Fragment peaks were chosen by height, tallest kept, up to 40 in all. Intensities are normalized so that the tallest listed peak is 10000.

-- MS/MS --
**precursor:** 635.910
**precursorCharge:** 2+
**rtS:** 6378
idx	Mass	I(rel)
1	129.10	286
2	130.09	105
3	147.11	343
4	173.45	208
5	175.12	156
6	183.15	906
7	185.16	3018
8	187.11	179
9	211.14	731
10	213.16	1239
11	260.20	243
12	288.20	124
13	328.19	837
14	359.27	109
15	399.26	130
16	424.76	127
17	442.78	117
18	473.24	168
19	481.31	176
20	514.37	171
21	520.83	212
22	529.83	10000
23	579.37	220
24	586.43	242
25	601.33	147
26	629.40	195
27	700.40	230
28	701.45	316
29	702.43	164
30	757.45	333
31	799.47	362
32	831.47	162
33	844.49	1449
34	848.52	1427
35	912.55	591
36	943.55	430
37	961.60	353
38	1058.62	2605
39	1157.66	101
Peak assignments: y9^2 529.83, a2 185.16, y7 848.52, b2 213.16, int(PL-CO) 183.15, int(PL) 211.14, b8 912.55, y8 961.60, y1 147.11, y6 701.45, y1-H2O 129.10, y2 260.20, y5 586.43, int(PLFDKV) 700.40, y10^2 579.37, y9-H2O^2 520.83, y8^2 481.31, int(PLFD) 473.24, int(PLFDK) 601.33, y7^2 424.76, y3 359.27, y1-NH3 130.09
Ranked matches:
  LVPLFDKVVLK 99%
Elemental formula: C63H107N13O14
Intensity explained: 73%
Backbone bonds with an ion: 9 of 10
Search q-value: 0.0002

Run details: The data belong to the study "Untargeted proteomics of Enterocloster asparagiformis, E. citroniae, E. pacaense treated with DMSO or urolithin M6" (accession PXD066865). Experimental condition: material: cell lysate; treatment: vehicle (DMSO); time: 4 h. The peptides come from proteins digested with trypsin. Mass spectrometer: Orbitrap Fusion.